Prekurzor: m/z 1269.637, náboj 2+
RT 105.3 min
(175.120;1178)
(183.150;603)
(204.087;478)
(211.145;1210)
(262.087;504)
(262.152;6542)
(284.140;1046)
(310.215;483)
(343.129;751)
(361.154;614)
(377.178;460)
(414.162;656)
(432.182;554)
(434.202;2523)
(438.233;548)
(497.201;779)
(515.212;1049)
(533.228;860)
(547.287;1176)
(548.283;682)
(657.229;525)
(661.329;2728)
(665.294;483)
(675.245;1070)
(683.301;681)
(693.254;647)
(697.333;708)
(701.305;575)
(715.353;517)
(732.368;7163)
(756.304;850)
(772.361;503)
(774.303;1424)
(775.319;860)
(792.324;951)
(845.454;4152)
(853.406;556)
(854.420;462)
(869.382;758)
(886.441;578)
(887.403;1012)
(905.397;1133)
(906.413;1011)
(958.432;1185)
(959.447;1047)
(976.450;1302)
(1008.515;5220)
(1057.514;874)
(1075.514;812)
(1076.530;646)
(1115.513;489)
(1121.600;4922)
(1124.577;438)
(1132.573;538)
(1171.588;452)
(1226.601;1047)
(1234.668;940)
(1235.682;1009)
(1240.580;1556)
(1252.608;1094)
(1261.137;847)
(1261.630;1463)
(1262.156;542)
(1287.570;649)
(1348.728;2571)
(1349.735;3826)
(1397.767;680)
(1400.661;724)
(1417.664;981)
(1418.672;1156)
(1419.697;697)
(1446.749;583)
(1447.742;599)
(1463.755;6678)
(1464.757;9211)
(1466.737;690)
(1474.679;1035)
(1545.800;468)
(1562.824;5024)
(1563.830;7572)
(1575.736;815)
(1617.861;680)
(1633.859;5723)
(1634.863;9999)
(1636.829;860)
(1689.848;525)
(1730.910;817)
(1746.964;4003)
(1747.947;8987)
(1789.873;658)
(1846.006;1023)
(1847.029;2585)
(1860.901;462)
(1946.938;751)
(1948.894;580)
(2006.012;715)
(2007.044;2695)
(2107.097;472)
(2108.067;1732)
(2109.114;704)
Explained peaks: 175.120 y1 | 262.152 y2 | 377.178 y3 | 434.202 y4 | 547.287 y5 | 661.329 y6 | 732.368 y7 | 845.454 y8 | 1008.515 y9 | 1121.600 y10 | 1348.728 y12 | 1463.755 y13 | 1562.824 y14 | 1633.859 y15 | 1846.006 y17 | 2107.097 y19 | 533.228 b6 | 693.254 b7 | 792.324 b8 | 905.397 b9 | 976.450 b10 | 1075.514 b11 | 1417.664 b14 | 1545.800 y14-NH3 | 343.129 b4-H2O | 414.162 b5-H2O | 515.212 b6-H2O | 675.245 b7-H2O | 887.403 b9-H2O | 958.432 b10-H2O | 1057.514 b11-H2O | 1287.570 b13-NH3 | 1789.873 b17-NH3 | 1860.901 b18-NH3 | 262.087 int TC[Carbamidomethyl] | 361.154 int TC[Carbamidomethyl]V | 1349.735 y12 13C | 1418.672 b14 13C | 1464.757 y13 13C | 1563.830 y14 13C | 1634.863 y15 13C
Match: DGSTATC[Carbamidomethyl]VLAVDNILYIANLGDSR
Posterior probability: 99%
PTMs: carbamidomethylation on C7
Backbone bonds with an ion: 18 of 23
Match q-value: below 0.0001
Source protein: Integrin-linked kinase-associated serine/threonine phosphatase 2C (ILKAP, Q9H0C8)

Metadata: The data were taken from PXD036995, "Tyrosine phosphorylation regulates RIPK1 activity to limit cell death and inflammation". Sample source (organism): Homo sapiens. The sample: strain: HEK293T; material: cells; genotype: overexpression of Flag-tagged human RIPK1; treatment: anti-Flag pull-down of Flag-RIPK1; extract: anti-Flag immunoprecipitate, in-gel tryptic digest. Peptides were produced with trypsin as the protease. Mass spectrometer: Orbitrap Fusion. Fragmentation method: HCD.